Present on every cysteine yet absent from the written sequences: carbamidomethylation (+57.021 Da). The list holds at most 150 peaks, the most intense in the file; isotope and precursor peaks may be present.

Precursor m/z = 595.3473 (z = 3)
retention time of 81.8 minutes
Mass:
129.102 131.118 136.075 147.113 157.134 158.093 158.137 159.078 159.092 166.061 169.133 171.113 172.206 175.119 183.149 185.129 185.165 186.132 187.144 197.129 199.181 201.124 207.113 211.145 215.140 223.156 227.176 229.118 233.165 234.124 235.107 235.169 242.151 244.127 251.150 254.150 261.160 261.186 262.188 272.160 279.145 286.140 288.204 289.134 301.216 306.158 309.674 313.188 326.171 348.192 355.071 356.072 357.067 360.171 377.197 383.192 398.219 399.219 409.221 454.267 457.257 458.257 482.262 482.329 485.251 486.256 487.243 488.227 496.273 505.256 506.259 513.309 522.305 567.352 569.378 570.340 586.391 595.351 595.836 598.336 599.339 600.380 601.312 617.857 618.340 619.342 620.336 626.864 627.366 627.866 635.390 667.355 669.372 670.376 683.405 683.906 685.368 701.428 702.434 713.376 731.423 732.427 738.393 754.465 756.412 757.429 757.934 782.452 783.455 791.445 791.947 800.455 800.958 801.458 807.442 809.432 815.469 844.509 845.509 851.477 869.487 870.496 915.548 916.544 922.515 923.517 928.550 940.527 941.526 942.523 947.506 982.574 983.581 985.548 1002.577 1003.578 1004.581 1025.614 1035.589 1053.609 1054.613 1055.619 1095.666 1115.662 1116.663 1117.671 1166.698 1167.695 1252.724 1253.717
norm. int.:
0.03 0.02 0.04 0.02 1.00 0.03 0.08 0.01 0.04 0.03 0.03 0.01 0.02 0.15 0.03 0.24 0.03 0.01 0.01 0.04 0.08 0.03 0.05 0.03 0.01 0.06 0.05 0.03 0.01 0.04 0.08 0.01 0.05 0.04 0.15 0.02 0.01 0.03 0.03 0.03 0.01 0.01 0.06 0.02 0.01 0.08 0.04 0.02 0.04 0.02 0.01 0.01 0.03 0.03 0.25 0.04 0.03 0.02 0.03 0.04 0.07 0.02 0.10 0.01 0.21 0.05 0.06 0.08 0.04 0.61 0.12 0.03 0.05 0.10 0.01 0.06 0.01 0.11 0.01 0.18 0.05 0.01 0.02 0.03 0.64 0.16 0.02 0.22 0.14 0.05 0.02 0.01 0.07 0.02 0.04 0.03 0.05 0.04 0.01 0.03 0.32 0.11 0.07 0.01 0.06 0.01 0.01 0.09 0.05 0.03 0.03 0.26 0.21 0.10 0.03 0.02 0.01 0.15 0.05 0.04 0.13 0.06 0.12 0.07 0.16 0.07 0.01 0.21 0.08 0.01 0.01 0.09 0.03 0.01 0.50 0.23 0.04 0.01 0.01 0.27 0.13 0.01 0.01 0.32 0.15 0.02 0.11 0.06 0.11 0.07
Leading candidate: AISFIHLSALLLQAMR
Confidence in the match: 0.99
Competing matches: nothing close
Calculated mass: 1783.0178 Da; Explained intensity: 82%; Cleavages seen: 14 of 15; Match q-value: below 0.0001; Organism: Photorhabdus laumondii; Precursor neutral mass: 1783.020 Da; Residues whose order the peaks leave open: A1-I2
Marked peaks: a2 (157.134) | y5 (618.340) | y4 (505.256) | y9 (1002.577) | y6 (731.423) | y10 (1115.662) | b10 (1053.609) | y14^2 (800.455) | y3 (377.197) | b2 (185.129) | y9+i (1003.578) | y11^2 (626.864) | b9 (940.527) | int SFIH (485.251) | y14^2+i (800.958) | b9-H2O (922.515) | y5+i (619.342) | y1 (175.119) | int IH (251.150) | y7 (844.509) | y10+i (1116.663) | y11^2+i (627.366) | b10+i (1054.613) | b8 (869.487) | y8 (915.548) | y4+i (506.259) | y11 (1252.724) | prec^3 (595.351) | y6+i (732.427) | b11 (1166.698) | y14^2+2i (801.458) | b7 (782.452) | int SF (235.107) | int LL-CO (199.181) | y2 (306.158) | b9+i (941.526) | y4-NH3 (488.227) | a2+i (158.137) | y8+i (916.544) | b6 (669.372) | b9-H2O+i (923.517) | y11+i (1253.717) | int IH-CO (223.156) | b11+i (1167.695) | y4-H2O (487.243) | b8+i (870.496) | int LQ (242.151) | int SF-CO (207.113) | y11^2+2i (627.866) | b7+i (783.455) | int LL (227.176) | int SFIH+i (486.256) | y7+i (845.509) | y5^2 (309.674) | y9+2i (1004.581) | b8-H2O (851.477) | y12^2 (683.405) | y14-H2O^2+i (791.947) | y12^2+i (683.906) | y14-H2O^2 (791.445) | b3 (272.160) | int HLSA (409.221) | y11-H2O^2 (617.857) | int FIH (398.219) | y1-NH3 (158.093) | int IS (201.124) | y3-NH3 (360.171) | int ISF (348.192) | y5+2i (620.336) | int FIH+i (399.219) | y10+2i (1117.671) | b6+i (670.376) | y2-NH3 (289.134) | b3-H2O (254.150) | int LQA (313.188) | y5-NH3 (601.312) | int FI-CO (233.165) | int FI (261.160) | a10 (1025.614) | a7 (754.465) | int SA (159.078) | b10+2i (1055.619) | b2+i (186.132) | b9+2i (942.523) | y9-NH3 (985.548)

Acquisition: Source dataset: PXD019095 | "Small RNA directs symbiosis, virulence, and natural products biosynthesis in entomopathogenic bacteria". The sample was prepared from Photorhabdus laumondii. Protease used: trypsin. Measured on Q Exactive.